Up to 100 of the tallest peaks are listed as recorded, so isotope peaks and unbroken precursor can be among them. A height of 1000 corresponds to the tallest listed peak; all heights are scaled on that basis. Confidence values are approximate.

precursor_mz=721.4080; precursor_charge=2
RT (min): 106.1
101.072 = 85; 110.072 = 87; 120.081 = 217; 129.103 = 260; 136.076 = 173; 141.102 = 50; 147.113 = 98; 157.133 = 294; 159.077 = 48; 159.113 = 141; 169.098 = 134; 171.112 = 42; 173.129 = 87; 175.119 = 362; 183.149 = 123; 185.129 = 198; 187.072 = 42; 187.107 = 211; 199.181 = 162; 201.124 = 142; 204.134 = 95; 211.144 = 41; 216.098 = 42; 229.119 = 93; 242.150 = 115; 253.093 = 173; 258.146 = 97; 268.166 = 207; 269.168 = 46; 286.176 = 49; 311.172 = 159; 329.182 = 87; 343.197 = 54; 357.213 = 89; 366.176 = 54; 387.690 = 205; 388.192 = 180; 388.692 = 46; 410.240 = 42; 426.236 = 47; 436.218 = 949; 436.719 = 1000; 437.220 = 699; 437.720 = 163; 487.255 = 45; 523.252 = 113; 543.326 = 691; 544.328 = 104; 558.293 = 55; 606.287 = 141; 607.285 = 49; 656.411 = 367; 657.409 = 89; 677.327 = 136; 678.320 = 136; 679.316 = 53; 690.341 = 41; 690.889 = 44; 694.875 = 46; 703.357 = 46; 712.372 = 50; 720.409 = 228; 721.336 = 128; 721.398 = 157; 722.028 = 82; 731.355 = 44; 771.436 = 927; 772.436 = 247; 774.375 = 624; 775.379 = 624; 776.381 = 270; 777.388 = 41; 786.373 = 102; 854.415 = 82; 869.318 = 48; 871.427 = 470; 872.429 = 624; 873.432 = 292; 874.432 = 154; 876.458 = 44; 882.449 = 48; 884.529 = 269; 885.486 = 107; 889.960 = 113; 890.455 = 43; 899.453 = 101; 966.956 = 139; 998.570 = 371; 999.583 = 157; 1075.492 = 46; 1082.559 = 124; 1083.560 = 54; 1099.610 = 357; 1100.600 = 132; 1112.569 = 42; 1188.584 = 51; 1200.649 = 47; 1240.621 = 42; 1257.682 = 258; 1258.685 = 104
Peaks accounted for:
175.119: y1 +R
543.326: y5
656.411: y6 +L
771.436: y7 +D
884.529: y8 +I
998.570: y9 +N
1099.610: y10 +T
1200.649: y11 +T
1257.682: y12 +G
185.129: b2 +AL
242.150: b3 +G
343.197: b4 +T
558.293: b6 +TN
426.236: b5-H2O
882.449: b9-NH3
157.133: a2
311.172: int TNI-H2O
329.182: int TNI
544.328: y5 iso1
657.409: y6 iso1
772.436: y7 iso1
1258.685: y12 iso1
Best match: ALGTTNIDLPASLR (prob. 99%)
PTMs: none
Mass error: +5.4 ppm
Explained intensity: 30%
Organism: Homo sapiens
Precursor neutral mass: 1440.801 Da
Order taken from the database: A1-L2, P10-L13

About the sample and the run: The sample was obtained from Homo sapiens. Sample details: strain: HEK293T; material: cells. Protease used: trypsin. Frag. method: HCD.